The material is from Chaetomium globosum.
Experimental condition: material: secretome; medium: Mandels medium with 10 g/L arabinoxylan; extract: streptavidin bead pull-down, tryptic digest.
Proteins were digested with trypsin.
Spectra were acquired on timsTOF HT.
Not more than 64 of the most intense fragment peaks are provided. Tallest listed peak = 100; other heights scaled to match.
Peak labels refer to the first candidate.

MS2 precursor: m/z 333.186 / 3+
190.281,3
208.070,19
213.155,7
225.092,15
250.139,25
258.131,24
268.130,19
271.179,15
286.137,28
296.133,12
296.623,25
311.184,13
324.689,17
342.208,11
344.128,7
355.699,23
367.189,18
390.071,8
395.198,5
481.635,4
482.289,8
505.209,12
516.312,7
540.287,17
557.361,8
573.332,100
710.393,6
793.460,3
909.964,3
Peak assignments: 516.312 y4; 573.332 y5 +G; 710.393 y6 +H; 355.699 y6(2+); 271.179 y2-NH3
Shortlist:
  SISHGEVIR: 90%
Chemical formula: C42H72N14O14
Theoretical neutral mass: 996.5352 Da
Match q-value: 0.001
Protein match: Alpha-L-arabinofuranosidase (CHGG_03608, Q2H846)
Protein positions: 305-313
Protein's organism: Chaetomium globosum
Measured neutral mass: 996.536 Da